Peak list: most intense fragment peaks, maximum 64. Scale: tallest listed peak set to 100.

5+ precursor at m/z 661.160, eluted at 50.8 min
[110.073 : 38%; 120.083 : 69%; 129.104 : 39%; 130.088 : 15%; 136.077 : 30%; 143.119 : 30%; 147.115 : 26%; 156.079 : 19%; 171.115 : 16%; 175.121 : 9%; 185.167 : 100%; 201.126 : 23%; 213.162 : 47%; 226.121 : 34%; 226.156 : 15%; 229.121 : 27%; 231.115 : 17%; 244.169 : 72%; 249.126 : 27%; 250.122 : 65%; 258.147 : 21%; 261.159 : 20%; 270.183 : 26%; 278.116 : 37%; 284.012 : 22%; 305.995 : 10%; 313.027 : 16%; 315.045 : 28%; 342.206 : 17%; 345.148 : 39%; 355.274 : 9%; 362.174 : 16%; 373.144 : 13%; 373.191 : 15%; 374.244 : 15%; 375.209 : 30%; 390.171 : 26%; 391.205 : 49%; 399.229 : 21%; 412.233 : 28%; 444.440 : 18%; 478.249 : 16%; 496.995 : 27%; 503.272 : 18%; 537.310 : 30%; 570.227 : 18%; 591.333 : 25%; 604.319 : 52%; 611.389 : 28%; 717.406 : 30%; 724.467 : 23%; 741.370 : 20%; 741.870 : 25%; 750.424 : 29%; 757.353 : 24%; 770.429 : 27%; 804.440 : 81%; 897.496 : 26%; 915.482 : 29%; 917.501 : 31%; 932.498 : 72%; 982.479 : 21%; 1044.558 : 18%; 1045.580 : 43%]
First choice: [Acetyl]-LVGTPGAELLKKISSESARNYIQSLTQMPK, fairly confident
Modified residues: acetylation on the N-terminus | Intensity explained: 36% | Protein match: Mitogen-activated protein kinase 14 (MAPK14, Q16539) | Species: Homo sapiens
Peak labels:
* 129.104 = y1-H2O
* 130.088 = y1-NH3
* 136.077 = Imm-Y
* 147.115 = y1
* 226.121 = internal-PGA
* 226.156 = y2-H2O
* 244.169 = y2
* 258.147 = internal-VGT
* 355.274 = internal-LLK
* 375.209 = y3
* 391.205 = internal-NYI
* 503.272 = y4
* 604.319 = y5
* 717.406 = y6
* 770.429 = y20+++
* 804.440 = y7
* 915.482 = y8-NH3
* 932.498 = y8
* 1045.580 = y9

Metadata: Sample origin: Homo sapiens. Proteins were cut into peptides with trypsin. Fragmentation | HCD.